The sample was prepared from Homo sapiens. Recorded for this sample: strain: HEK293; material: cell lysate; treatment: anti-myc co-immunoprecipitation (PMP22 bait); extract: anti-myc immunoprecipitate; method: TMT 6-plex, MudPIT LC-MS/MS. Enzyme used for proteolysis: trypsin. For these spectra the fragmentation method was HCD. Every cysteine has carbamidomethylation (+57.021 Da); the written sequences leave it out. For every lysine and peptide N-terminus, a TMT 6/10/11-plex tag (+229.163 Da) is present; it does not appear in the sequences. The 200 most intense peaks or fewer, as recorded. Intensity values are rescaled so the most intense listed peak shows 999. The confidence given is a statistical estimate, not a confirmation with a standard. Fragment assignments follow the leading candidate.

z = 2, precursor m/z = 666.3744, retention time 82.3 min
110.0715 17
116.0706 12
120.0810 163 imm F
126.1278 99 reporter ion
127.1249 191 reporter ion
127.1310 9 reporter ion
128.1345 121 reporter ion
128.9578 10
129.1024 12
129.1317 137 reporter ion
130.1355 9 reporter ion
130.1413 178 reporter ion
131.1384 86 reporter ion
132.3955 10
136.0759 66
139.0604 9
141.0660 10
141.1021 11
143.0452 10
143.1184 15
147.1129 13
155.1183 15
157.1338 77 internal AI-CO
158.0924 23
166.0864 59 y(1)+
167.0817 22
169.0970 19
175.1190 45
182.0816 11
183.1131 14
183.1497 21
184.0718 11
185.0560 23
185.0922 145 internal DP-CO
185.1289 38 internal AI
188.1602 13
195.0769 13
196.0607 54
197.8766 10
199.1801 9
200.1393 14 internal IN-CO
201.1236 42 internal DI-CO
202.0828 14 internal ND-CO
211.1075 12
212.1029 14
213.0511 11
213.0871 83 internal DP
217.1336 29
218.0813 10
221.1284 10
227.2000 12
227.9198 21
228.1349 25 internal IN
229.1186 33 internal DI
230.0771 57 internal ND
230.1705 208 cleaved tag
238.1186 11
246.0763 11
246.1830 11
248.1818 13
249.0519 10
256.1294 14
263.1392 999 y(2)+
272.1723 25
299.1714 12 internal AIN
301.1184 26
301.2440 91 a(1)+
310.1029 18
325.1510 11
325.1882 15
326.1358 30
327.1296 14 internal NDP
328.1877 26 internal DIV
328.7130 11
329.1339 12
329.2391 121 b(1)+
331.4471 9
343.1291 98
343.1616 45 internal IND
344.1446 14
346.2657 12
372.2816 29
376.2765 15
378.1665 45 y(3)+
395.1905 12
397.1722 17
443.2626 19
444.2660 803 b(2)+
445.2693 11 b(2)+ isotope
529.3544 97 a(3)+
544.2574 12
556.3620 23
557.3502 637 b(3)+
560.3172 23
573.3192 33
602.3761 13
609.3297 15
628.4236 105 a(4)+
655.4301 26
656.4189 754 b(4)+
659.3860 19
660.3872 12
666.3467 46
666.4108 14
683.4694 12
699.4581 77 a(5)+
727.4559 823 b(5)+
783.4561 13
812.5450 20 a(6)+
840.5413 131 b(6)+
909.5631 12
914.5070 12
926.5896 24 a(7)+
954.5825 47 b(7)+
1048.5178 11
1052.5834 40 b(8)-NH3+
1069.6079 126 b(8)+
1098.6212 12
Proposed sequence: VDIVAINDPF
Estimated confidence: 99%
Formula: C59[13C]4H99N12[15N]O18
Theoretical neutral mass: 1330.7336 Da
Explained intensity: 83%
Backbone bonds with an ion: 9 of 9
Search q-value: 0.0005
Source protein: Glyceraldehyde-3-phosphate dehydrogenase (GAPDH, P04406)
Protein's organism: Homo sapiens
Cleavage: one end was not made by the enzyme
Residues the ladder does not order: none